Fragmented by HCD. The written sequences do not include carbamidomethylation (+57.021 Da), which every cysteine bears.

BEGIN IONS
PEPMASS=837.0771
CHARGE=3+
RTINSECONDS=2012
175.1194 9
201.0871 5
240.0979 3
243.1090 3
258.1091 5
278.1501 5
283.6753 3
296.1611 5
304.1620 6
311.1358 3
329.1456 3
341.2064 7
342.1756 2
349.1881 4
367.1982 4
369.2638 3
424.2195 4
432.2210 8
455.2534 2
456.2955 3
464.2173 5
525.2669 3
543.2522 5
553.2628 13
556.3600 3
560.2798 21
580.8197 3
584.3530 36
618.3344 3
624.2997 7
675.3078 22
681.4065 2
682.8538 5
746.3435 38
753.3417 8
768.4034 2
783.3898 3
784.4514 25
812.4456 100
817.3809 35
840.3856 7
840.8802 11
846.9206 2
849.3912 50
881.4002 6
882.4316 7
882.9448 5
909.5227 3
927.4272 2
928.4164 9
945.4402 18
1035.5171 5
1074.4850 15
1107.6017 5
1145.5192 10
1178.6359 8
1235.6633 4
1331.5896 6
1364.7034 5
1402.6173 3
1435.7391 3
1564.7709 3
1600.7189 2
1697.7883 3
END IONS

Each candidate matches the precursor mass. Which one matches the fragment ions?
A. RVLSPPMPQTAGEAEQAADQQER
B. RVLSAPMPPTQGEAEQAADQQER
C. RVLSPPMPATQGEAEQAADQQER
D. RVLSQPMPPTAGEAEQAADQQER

D fits best. Matched b and y ions per candidate: 24 for A, 22 for B, 22 for C and 31 for D.

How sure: 99%
Ions assigned:
- 175.1194: y1
- 201.0871: internal EA
- 240.0979: internal EQ-H2O
- 258.1091: internal EQ
- 278.1501: internal PPT-H2O
- 283.6753: b5-H2O^2
- 296.1611: internal PPT
- 304.1620: y2
- 311.1358: internal AEQ-H2O
- 329.1456: internal AEQ
- 341.2064: b6^2
- 367.1982: internal PPTA
- 369.2638: b3
- 424.2195: internal PPTAG
- 432.2210: y3
- 455.2534: b8^2
- 456.2955: b4
- 464.2173: y8-H2O^2
- 543.2522: y4-NH3
- 553.2628: internal PPTAGE
- 556.3600: a5
- 560.2798: y4
- 580.8197: b11-H2O^2
- 584.3530: b5
- 618.3344: b12^2
- 675.3078: y5
- 681.4065: b6
- 682.8538: b13^2
- 746.3435: y6
- 784.4514: a7
- 812.4456: b7
- 817.3809: y7
- 840.3856: y16-H2O^2
- 840.8802: y16-NH3^2
- 846.9206: b16^2
- 849.3912: y16^2
- 927.4272: y8-H2O
- 928.4164: y8-NH3
- 945.4402: y8
- 1074.4850: y9
- 1107.6017: b10
- 1145.5192: y10
- 1178.6359: b11
- 1235.6633: b12
- 1331.5896: y12
- 1364.7034: b13
- 1402.6173: y13
- 1435.7391: b14
- 1564.7709: b15
- 1600.7189: y15
- 1697.7883: y16